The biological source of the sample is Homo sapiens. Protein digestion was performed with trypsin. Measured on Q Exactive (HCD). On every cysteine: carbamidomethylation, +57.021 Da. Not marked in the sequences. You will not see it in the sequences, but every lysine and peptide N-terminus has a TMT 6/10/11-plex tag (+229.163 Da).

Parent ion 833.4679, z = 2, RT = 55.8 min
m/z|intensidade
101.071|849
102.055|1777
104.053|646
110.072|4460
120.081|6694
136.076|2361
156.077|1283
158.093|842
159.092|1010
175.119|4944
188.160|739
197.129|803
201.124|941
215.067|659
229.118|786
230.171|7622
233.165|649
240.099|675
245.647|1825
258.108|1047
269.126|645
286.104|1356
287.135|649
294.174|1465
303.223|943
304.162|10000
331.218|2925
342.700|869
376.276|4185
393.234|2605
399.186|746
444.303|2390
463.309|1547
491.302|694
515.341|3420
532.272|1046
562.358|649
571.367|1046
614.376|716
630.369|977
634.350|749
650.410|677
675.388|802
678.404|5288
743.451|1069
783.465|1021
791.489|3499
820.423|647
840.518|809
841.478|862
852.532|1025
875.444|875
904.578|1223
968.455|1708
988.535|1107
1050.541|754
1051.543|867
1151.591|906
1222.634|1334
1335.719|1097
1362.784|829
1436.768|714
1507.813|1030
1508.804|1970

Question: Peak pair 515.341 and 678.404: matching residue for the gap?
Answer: Gap 163.063: tyrosine (Y), residue mass 163.063.

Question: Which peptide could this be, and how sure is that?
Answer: TLAYIITELDER
Conf.: almost certain, 99%
Not ruled out: nothing close

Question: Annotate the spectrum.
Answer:
175.119 → y1
304.162 → y2
532.272 → y4
875.444 → y7
988.535 → y8
1151.591 → y9
1222.634 → y10
1335.719 → y11
331.218 → b1
444.303 → b2
515.341 → b3
678.404 → b4
791.489 → b5
904.578 → b6
1362.784 → b10
158.093 → y1-NH3
287.135 → y2-NH3
303.223 → a1
650.410 → a4
201.124 → internal-LD-CO
229.118 → internal-LD
102.055 → immonium E
136.076 → immonium Y
230.171 → cleaved tag

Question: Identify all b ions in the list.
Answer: b1, b2, b3, b4, b5, b6 and b10.

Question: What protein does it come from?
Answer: V-type proton ATPase subunit D (ATP6V1D, Q9Y5K8), residues 183 to 194.